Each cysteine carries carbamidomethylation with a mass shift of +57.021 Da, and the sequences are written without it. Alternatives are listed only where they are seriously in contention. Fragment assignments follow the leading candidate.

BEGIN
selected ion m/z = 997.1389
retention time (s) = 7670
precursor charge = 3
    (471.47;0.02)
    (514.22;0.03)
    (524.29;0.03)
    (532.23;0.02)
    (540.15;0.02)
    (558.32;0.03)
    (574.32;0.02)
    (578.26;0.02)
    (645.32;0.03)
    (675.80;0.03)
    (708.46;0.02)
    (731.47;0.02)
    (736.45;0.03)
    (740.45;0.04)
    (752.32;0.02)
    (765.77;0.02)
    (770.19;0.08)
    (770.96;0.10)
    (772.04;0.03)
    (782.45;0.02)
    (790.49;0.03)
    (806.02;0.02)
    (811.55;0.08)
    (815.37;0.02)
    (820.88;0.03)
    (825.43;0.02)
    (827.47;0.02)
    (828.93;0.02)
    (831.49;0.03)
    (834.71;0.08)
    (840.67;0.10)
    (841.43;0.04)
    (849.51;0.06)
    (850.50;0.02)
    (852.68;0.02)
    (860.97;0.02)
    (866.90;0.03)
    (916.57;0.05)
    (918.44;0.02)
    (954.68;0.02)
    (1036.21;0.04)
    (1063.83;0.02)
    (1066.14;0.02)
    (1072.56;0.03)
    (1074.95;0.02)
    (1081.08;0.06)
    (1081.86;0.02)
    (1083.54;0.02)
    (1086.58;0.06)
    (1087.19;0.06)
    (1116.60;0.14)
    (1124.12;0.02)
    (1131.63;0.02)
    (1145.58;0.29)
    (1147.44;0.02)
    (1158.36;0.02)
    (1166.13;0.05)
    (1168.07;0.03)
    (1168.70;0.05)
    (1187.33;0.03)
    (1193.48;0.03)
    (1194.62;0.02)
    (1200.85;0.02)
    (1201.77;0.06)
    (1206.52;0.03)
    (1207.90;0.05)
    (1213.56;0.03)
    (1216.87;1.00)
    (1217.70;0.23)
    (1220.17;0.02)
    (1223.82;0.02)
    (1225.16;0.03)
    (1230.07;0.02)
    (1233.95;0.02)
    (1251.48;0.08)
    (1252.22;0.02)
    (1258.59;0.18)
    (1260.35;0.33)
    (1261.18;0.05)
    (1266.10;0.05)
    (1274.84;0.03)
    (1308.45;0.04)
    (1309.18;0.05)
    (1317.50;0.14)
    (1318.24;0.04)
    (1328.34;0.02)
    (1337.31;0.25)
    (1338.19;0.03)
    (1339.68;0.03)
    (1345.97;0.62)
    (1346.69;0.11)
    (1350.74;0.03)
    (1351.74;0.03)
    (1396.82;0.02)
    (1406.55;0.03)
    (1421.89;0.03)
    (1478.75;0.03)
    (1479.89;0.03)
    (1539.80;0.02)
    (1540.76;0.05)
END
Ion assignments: y4 (524.29); y10 (1213.56); y11 (1350.74); y18^2 (1086.58); y20^2 (1216.87); y21^2 (1260.35); y22^2 (1317.50); y23^2 (1345.97); b6 (558.32); b20-H2O^2 (1116.60); b15-H2O^2 or y20^3 (811.55); y14^2 or y21^3 (840.67); y21-H2O^2 or y21-NH3^2 (1251.48); y11 M+1 (1351.74)
Possible peptides:
1) DAIGNSPYTYDLTVEHMQITTDFMVK - 99%
Modifications: none
Theoretical neutral mass: 2988.3885 Da
Precursor mass error: +2.1 ppm
Bonds covered: 8 of 25
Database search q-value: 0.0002
Protein match: Putative solute-binding periplasmic protein of ABC transport (ssuA, Q6MJM3)
Protein positions: 287-312
Organism: Bdellovibrio bacteriovorus
Observed mass: 2988.395 Da

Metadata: Conditions of this sample: organism: Bdellovibrio bacteriovorus; material: cells; extract: sucrose gradient top fraction (soluble cytosolic proteins); method: LTQ Orbitrap Velos, CID, 120 min stepped gradient. The protease used was trypsin. Spectra were acquired by CID fragmentation. Fragments were measured at unit resolution, so match them within 0.5 m/z.